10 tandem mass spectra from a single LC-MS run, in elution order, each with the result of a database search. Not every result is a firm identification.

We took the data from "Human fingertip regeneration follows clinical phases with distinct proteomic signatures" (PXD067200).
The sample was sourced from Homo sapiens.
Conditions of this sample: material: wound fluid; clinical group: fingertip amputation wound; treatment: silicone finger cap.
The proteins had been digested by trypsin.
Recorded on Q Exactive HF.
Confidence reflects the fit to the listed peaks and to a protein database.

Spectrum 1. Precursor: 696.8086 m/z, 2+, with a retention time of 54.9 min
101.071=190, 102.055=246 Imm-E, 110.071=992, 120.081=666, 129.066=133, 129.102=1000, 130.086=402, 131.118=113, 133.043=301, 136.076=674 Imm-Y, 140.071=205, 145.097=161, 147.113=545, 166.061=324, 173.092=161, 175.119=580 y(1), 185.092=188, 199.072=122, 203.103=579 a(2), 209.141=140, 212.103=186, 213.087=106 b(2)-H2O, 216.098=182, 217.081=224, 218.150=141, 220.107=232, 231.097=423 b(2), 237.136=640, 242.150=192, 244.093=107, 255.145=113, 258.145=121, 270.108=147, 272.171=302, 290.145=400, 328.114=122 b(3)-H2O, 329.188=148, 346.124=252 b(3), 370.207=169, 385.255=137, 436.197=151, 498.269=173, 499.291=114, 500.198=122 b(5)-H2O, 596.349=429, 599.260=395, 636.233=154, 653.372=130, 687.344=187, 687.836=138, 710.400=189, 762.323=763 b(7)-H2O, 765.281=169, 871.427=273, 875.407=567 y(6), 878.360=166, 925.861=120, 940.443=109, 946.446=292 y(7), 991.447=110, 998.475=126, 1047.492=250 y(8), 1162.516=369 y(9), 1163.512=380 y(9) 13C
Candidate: TEDTAVYYC[+71.0371]TR
P(correct): 70%

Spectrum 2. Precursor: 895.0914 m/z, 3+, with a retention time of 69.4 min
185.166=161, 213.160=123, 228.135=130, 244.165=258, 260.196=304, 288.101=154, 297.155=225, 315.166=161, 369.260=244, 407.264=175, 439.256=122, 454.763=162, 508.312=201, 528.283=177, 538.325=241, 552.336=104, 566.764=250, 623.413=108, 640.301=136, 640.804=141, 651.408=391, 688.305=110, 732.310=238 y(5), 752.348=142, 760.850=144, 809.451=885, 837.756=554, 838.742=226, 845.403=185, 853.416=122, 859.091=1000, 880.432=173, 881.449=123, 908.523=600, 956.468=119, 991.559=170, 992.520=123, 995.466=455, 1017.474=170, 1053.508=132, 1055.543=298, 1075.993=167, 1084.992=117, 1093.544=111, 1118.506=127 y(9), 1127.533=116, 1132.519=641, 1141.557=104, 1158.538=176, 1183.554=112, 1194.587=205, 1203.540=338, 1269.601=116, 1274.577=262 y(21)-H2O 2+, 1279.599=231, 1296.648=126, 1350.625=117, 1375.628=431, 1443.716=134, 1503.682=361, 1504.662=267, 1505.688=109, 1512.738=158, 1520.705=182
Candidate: NTLYLNM[+15.9949]NSLRPEDTAVYYC[+57.0215]AR at M+3
P(correct): 40%

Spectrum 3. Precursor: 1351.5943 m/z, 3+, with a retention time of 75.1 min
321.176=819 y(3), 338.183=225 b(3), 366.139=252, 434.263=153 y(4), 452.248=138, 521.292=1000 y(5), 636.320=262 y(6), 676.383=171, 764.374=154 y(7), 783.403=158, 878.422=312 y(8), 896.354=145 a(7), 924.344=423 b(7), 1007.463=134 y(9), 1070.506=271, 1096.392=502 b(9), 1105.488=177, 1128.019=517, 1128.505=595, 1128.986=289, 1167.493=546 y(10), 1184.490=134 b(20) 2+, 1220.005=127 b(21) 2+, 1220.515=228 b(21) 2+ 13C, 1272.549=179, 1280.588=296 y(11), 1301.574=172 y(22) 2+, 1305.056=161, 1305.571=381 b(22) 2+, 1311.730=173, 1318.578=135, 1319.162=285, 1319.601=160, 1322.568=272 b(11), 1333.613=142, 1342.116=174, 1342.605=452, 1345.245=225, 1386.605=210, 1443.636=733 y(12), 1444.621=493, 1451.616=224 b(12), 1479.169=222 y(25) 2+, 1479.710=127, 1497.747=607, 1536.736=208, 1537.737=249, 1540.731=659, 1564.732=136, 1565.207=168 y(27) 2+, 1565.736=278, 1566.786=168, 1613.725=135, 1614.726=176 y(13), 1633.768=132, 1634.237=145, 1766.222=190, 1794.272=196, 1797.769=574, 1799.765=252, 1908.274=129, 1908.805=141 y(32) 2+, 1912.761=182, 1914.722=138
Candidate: VHTEC[+57.0215]C[+57.0215]HGDLLEC[+57.0215]ADDRADLAK[+43.0058]YIC[+57.0215]ENQDSISSK
P(correct): 90%

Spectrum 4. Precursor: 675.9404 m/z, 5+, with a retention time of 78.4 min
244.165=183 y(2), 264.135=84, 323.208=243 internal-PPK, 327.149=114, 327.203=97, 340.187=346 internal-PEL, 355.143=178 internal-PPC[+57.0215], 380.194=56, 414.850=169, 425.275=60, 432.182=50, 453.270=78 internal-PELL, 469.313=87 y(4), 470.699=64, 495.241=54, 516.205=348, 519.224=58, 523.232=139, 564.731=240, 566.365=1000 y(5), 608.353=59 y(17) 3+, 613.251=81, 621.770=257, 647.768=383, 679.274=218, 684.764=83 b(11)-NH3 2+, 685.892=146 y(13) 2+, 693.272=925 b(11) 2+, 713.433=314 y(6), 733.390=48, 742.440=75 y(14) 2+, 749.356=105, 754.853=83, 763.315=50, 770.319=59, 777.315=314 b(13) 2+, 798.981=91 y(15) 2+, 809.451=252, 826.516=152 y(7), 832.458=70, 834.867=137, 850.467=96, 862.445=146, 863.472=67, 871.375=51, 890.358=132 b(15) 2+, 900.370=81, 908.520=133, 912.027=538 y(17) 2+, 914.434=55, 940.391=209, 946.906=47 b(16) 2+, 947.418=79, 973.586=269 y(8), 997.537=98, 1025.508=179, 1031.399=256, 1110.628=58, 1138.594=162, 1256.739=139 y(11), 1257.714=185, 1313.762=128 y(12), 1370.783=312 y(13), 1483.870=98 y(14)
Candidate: SC[+57.0215]D[+57.0215]TPPPC[+57.0215]PRC[+57.0215]PAPELLGGPSVFLFPPKPK
P(correct): 20%
Lower-ranked matches: [+57.0215]-SC[+57.0215]DTPPPC[+57.0215]PRC[+57.0215]PAPELLGGPSVFLFPPKPK (confidence 10%)
Same sequence; the site is what is uncertain.

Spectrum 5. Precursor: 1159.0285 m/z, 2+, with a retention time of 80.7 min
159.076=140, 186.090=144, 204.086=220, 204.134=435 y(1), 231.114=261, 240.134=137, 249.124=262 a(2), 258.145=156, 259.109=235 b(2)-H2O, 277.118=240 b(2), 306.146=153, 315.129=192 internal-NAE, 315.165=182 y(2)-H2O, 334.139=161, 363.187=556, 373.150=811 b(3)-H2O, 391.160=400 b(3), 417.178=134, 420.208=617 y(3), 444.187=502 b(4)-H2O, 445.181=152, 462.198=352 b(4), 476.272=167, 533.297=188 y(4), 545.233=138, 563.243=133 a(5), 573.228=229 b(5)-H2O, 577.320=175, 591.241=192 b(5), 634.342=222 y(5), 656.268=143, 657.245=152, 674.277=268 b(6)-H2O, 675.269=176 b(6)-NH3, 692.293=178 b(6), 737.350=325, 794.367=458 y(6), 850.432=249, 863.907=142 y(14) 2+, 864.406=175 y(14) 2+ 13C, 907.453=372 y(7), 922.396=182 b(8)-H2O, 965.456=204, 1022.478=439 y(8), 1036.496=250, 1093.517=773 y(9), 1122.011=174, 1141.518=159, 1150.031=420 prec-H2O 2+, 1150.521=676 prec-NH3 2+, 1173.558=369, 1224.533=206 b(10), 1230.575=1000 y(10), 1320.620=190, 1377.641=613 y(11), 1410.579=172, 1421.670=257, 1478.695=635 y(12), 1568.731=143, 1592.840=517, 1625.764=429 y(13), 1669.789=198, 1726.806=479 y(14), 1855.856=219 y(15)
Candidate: EFNAETFTFHADIC[+57.0215]TLSEK[+57.0215]
P(correct): 60%
Lower-ranked matches: EFNAETFTFHADIC[+57.0215]TLSE[+57.0215]K (confidence 10%)
Same sequence; the site is what is uncertain.

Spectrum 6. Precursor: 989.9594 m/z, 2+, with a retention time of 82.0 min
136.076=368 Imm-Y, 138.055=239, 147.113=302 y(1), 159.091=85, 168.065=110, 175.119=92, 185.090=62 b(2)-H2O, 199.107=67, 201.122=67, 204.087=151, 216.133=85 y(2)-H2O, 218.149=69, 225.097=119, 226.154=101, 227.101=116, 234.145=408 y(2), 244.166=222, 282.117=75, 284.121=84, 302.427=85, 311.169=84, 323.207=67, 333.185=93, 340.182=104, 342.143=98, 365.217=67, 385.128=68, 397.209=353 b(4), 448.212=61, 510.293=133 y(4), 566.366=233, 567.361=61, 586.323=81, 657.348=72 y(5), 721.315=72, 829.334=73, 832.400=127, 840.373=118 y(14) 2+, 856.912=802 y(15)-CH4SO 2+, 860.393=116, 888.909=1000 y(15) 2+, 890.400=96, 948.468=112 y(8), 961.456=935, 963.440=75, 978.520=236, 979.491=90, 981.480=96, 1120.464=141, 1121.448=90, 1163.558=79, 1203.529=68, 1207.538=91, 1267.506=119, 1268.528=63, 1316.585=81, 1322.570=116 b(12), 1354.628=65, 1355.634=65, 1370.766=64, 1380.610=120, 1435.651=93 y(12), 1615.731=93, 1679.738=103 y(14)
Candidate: TTPPM[+15.9949]LDSD[+57.0215]GSFFLYSK
P(correct): 35%
Lower-ranked matches: TTPPM[+15.9949]LD[+57.0215]SDGSFFLYSK (confidence 35%)
Same sequence; the site is what is uncertain.

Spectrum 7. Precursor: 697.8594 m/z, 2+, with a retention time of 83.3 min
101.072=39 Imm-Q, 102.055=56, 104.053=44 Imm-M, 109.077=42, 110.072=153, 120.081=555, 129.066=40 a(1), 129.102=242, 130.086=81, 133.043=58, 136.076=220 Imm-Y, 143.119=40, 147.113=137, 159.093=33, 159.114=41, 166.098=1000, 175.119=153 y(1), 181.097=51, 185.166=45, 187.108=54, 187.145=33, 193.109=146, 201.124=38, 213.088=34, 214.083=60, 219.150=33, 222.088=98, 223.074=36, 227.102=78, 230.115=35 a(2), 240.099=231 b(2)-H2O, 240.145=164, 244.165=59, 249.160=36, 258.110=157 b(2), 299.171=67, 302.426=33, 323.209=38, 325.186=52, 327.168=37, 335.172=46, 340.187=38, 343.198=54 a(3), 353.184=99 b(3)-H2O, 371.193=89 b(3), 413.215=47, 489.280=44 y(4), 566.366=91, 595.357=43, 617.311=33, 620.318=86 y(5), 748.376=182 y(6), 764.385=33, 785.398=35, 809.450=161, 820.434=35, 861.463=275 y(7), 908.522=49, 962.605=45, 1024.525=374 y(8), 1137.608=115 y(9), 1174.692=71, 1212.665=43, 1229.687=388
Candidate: [+42.0106]-NTLYLQMNSLR
P(correct): 80%

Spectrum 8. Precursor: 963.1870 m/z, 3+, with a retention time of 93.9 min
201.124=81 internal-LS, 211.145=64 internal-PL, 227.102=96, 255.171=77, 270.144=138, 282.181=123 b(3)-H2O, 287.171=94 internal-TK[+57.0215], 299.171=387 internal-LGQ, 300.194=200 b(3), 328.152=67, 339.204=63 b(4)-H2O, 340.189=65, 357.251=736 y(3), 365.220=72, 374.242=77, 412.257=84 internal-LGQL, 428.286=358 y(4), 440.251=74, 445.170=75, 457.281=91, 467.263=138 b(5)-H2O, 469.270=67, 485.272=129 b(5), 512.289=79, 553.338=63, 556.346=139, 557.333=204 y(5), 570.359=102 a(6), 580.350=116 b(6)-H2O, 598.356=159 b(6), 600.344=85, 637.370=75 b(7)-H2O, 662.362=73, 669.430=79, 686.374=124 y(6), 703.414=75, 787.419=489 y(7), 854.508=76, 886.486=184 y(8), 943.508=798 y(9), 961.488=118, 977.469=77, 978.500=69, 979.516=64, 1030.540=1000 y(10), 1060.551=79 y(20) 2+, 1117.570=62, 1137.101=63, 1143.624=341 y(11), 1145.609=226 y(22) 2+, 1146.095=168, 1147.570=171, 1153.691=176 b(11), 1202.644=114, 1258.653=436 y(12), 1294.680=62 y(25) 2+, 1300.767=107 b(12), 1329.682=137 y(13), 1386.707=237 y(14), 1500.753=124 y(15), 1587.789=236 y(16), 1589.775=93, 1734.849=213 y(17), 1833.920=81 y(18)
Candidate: SVLGQLGITK[+57.0215]VFSNGADLSGVTEEAPLK
P(correct): 70%

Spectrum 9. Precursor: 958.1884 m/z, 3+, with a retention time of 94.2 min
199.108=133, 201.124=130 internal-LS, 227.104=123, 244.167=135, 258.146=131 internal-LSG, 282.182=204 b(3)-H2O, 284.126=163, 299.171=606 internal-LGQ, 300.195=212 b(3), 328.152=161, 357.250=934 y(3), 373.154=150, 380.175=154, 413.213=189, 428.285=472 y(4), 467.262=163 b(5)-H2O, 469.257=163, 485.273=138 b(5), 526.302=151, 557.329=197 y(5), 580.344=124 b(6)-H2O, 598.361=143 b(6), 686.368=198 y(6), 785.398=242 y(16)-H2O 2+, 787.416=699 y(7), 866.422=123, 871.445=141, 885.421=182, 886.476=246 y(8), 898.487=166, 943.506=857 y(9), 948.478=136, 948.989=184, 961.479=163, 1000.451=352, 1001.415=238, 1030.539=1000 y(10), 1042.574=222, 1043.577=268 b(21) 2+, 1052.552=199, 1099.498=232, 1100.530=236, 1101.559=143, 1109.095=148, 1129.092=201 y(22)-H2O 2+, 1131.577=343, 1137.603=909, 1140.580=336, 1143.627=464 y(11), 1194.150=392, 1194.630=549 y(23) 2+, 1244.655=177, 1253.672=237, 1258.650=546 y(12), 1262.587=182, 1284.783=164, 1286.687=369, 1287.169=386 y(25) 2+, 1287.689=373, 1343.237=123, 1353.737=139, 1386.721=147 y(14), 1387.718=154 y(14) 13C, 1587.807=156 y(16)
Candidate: SVLGQLGITK[+42.0106]VFSNGADLSGVTEEAPLK
P(correct): 80%

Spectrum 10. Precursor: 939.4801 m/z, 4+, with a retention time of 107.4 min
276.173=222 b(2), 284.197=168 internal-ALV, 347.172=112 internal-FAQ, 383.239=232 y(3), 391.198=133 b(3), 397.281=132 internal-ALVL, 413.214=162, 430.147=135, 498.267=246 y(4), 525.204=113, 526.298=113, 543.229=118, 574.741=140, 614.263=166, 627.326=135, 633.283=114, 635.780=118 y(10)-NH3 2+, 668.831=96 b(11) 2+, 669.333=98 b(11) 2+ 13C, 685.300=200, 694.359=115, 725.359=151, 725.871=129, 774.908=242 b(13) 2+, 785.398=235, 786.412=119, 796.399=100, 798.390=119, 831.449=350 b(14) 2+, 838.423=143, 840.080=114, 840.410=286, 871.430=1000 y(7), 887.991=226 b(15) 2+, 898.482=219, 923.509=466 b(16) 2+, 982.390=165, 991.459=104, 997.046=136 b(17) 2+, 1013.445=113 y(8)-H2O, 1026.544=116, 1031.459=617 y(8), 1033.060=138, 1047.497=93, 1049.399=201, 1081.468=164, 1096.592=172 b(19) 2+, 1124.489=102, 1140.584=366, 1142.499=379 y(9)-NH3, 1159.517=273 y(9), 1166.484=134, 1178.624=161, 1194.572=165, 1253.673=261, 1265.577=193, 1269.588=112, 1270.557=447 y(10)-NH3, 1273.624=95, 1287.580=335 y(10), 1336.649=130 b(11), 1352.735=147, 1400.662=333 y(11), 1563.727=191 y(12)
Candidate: FKDLGEENFK[+57.0215]ALVLIAFAQYLQQC[+57.0215]PFEDHVK
P(correct): 35%
Lower-ranked matches: FKDLGE[+57.0215]ENFKALVLIAFAQYLQQC[+57.0215]PFEDHVK (confidence 15%); FKDLGEE[+57.0215]NFKALVLIAFAQYLQQC[+57.0215]PFEDHVK (confidence 15%)
Same sequence; the site is what is uncertain.